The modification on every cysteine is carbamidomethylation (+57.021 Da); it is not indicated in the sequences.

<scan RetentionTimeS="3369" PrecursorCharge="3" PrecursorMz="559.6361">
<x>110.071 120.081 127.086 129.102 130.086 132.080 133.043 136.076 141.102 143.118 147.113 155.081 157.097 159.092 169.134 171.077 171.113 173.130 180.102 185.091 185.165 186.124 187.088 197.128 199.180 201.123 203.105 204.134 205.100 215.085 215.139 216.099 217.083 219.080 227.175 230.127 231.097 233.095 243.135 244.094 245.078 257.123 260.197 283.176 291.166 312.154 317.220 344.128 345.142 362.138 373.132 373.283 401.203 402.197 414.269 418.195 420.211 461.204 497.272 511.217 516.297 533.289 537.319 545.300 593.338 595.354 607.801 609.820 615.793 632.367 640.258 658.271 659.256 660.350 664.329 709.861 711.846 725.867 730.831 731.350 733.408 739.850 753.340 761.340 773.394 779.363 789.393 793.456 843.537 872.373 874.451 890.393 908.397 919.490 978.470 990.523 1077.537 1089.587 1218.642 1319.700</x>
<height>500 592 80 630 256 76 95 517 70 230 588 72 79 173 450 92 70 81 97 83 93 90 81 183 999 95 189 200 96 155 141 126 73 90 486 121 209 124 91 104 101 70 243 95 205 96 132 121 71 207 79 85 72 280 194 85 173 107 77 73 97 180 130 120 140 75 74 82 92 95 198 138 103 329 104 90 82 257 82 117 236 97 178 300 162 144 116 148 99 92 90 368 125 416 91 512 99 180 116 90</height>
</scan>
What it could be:
1) LLMTEVAWTKDELK	99%
Monoisotopic mass: 1675.8855 Da
Intensity explained: 37%
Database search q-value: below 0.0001
Residues the ladder does not order: K10-E12
Fragment ions: 129.10 y1-H2O, 130.09 y1-NH3, 147.11 y1, 159.09 imm. W, 199.18 a2, 227.18 b2, 260.20 y2, 344.13 MTE-H2O internal, 362.14 MTE internal, 401.20 TEVA internal, 461.20 MTEV internal, 545.30 y9++, 609.82 y10++, 632.37 y5, 660.35 y11++, 725.87 y12++, 733.41 y6, 773.39 y13-H2O++, 919.49 y7, 990.52 y8, 1089.59 y9, 1218.64 y10, 1319.70 y11

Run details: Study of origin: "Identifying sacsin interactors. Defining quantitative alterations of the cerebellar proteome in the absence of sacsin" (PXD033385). Organisms in this study: Homo sapiens and Mus musculus. Recorded for this sample: strain: C57BL/6; material: cerebellum; genotype: Sacs knockout; extract: whole tissue lysate (8 M urea); method: Orbitrap Exploris 480. Proteins were subjected to digestion with trypsin. Fragmentation mode: HCD.